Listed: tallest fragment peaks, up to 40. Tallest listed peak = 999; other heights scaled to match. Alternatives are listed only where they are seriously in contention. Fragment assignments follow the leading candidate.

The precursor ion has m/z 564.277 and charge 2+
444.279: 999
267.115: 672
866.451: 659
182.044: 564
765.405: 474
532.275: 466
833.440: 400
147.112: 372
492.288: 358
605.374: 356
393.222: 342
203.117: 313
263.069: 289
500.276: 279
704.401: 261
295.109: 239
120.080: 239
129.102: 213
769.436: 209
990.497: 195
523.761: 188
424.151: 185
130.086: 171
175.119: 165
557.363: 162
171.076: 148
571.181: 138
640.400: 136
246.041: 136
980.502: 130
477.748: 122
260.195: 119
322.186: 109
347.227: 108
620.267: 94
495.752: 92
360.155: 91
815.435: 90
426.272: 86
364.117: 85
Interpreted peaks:
147.112,y1
260.195,y2
347.227,y3
444.279,y4
557.363,y5
704.401,y6
833.440,y7
980.502,y8
295.109,b2
424.151,b3
571.181,b4
129.102,y1-18
130.086,y1-17
426.272,y4-18
640.400,y6-64
769.436,y7-64
815.435,y7-18
360.155,b3-64
620.267,b5-64
267.115,a2
532.275,prec-64^2
120.080,immonium F
What it could be:
  M[Oxidation]FEM[Oxidation]IPSLK - almost certain
Mods: oxidation on M1 and oxidation on M4
Theoretical neutral mass: 1126.5403 Da
Explained intensity: 53%
Bond coverage: 8 of 8
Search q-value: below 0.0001
Measured neutral mass: 1126.539 Da
Stretches of unproven order: none

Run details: The sample was sourced from Caenorhabditis elegans. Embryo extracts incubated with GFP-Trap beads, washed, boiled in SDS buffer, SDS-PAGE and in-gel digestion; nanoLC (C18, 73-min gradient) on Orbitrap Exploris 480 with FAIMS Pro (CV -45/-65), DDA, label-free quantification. The sample: material: embryos; treatment: heat stress (26 °C); extract: GFP-Trap immunoprecipitation. The digesting enzyme was trypsin. Instrument = Orbitrap Exploris 480; fragmentation = HCD.